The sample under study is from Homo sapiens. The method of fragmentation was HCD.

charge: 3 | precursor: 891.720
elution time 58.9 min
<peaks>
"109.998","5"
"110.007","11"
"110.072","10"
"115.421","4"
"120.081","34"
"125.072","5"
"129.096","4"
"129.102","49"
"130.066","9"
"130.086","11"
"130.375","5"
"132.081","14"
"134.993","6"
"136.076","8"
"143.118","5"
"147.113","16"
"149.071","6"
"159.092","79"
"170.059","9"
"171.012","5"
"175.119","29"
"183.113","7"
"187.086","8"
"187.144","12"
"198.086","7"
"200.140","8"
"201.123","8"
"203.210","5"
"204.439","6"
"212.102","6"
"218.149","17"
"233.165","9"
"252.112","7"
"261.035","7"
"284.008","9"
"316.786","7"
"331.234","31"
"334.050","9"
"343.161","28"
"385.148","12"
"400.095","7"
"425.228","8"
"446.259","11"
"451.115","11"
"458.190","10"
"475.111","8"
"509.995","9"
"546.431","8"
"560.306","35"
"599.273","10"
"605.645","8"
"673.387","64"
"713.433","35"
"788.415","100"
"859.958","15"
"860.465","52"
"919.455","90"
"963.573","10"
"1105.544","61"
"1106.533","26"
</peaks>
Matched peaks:
ion	m/z
y1	147.113
y2	218.149
y3	331.234
y4	446.259
y5	560.306
y6	673.387
y7	788.415
y8	919.455
y9	1105.544
y1-H2O	129.102
y1-NH3	130.086
y2-H2O	200.140
y2-NH3	201.123
internal DLN	343.161
internal DLND	458.190
Imm-F	120.081
Imm-W	159.092
Best hit: [Acetyl]-NFC[Carbamidomethyl]QEEC[Carbamidomethyl]LRC[Carbamidomethyl]EWMDLNDLAK
Chance of being right: 0.90
Alternatives: none close
Elemental formula: C111H169N31O38S4
Protein: Nucleoside diphosphate-linked moiety X motif 6 (NUDT6, P53370)
Protein's organism: Homo sapiens
Measured neutral mass: 2672.138 Da